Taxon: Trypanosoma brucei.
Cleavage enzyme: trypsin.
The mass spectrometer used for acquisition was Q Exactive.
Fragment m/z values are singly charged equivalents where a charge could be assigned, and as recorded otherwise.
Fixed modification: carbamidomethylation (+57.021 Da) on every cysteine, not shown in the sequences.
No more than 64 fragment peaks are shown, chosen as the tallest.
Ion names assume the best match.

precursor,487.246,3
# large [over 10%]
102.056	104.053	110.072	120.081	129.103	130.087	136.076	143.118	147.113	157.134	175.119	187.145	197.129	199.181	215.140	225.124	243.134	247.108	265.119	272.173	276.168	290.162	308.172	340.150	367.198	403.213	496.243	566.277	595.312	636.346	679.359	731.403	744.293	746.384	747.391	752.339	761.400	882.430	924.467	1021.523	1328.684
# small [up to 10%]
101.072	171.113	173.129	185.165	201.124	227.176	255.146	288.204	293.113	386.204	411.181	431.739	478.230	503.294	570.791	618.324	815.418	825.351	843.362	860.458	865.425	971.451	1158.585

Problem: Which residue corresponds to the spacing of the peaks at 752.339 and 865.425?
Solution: The residue matching the gap of 113.086 is leucine or isoleucine (L/I), residue mass 113.084.

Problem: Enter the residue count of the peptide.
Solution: Peptide length = 13 residues.

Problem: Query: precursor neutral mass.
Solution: Applying (m/z − 1.00728) × 3 yields 1458.716 Da.

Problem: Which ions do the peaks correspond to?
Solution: 147.11 y1; 367.20 y3; 496.24 y4; 595.31 y5; 924.47 y8; 1021.52 y9; 1158.59 y10; 1328.68 y12; 752.34 b7; 865.43 b8; 129.10 y1-H2O; 130.09 y1-NH3; 478.23 y4-H2O; 570.79 y10-H2O(2+); 143.12 internal-GL-CO; 171.11 internal-GL; 215.14 internal-EI-CO; 225.12 internal-EI-H2O; 243.13 internal-EI; 308.17 internal-GLH; 102.06 imm(E); 104.05 imm(M); 110.07 imm(H); 136.08 imm(Y)

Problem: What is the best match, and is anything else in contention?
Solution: {"MGLHPSEIVEGYK": "99%"}